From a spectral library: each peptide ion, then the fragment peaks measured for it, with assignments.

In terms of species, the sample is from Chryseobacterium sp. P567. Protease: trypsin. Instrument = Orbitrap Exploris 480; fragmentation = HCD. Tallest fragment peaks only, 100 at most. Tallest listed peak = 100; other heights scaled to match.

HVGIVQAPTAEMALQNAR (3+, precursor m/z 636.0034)
110.07|35 = imm H
153.10|3
155.08|7 = internal TA-18
157.13|7 = internal AL-28
158.09|6 = y1-17
164.12|4
169.10|3 = internal AP
171.11|25 = internal GI
172.11|3 = internal QA-28
173.09|8 = internal TA
175.09|5 = internal MA-28
175.12|27 = y1
181.10|33 = internal PT-18
183.08|3 = internal AE-18
185.09|3
185.13|4 = internal AL
199.11|18 = internal PT
200.10|3 = internal QA
201.09|12 = internal AE
202.08|25
203.08|6 = internal MA
209.14|30 = a2
224.14|4
226.08|3
226.12|3
228.13|8 = internal VQ
229.13|4 = y2-17
233.10|4 = internal EM-28
237.13|42 = b2
242.15|9 = internal LQ
243.11|5 = internal QN
246.16|11 = y2
252.13|23 = internal APT-18
253.66|7 = b5(2+)
261.09|3 = internal EM
263.15|3
270.14|12 = internal APT
270.18|5 = internal VGI
276.15|8 = b3-18
294.16|18 = b3
299.17|3 = internal VQA
302.13|5 = internal TAE
317.69|20 = b6(2+)
326.15|3
332.13|6 = internal AEM
343.17|11 = y3-17
353.21|10 = b7(2+)
356.19|4 = internal LQN
360.20|26 = y3
371.19|5
379.25|22 = a4
399.19|16 = internal PTAE
407.24|52 = b4
436.23|5
443.25|9 = b9-18(2+)
452.26|5 = b9(2+)
453.22|3
464.77|7
469.28|4
470.25|3 = y4-18
471.23|14 = y4-17
478.31|12 = a5
478.77|10 = b10-18(2+)
488.26|56 = y4
506.31|59 = b5
523.33|13
535.30|3
543.29|4 = b11-18(2+)
552.30|3 = b11(2+)
578.34|3
584.31|6 = y5-17
592.32|5
601.28|3
601.34|75 = y5
606.33|7
616.36|3 = b6-18
634.37|59 = b6
655.35|5 = y6-17
660.38|5
672.38|100 = y6
677.41|20 = a7
687.39|4 = b7-18
688.38|7 = b7-17
705.40|100 = b7
786.39|3 = y7-17
803.42|75 = y7
885.49|11 = b9-18
903.50|9 = b9
914.45|6 = y8-18
932.46|53 = y8
974.54|13 = b10
1003.50|48 = y9
1075.59|3 = a11
1086.54|6
1103.58|32 = b11
1104.55|34 = y10
1114.53|12
1183.58|13 = y11-18
1201.60|32 = y11
1272.64|4 = y12
Posterior probability: 99%

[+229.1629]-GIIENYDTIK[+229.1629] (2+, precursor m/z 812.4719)
110.07|3
136.08|7 = imm Y
173.15|5
175.16|5
186.15|3
188.16|4
202.08|20
230.17|100 = tag ion
248.18|6
259.20|3 = a1
287.19|25 = b1
289.21|3
301.24|6
315.26|9
317.20|4
329.24|10
343.25|13
372.28|28 = a2
376.28|72 = y1
400.28|42 = b2
432.23|4
444.30|13
457.30|11
459.31|3
475.34|3
485.36|6 = a3
489.36|12 = y2
513.36|23 = b3
529.39|3
557.39|11
571.34|25
585.36|3
586.36|5
590.41|44 = y3
592.35|3
605.38|3
614.41|4 = a4
626.41|5
628.42|14
642.40|24 = b4
656.43|16
659.43|16
660.34|6
684.42|37
699.44|8
701.45|17
705.43|14 = y4
721.39|3
728.45|4 = a5
739.49|4
746.46|7
752.44|4
756.45|17 = b5
771.46|3
773.43|3
779.98|12
780.47|83
784.48|18
790.46|7
791.48|7
795.45|4
803.47|18 = precursor-18(2+)
803.96|19 = precursor-17(2+)
820.46|3
833.49|9
839.56|3
868.50|11 = y5
878.51|5
891.51|5 = a6
919.51|9 = b6
933.54|5
947.54|4
965.55|7
982.54|17 = y6
996.55|8
1034.53|42 = b7
1046.63|3
1067.59|10
1091.56|4
1093.57|3 = y7-18
1107.58|3 = a8
1111.58|21 = y7
1117.57|4 = b8-18
1135.58|17 = b8
1180.67|5
1220.68|3
1224.67|17 = y8
1230.66|5 = b9-18
1248.67|13 = b9
1266.68|4
1281.73|8
1337.74|5 = y9
1394.78|13
1401.82|5
1402.81|8
1448.79|5
1451.80|6
1465.81|15
1466.81|39
1468.82|38
Posterior probability: 99%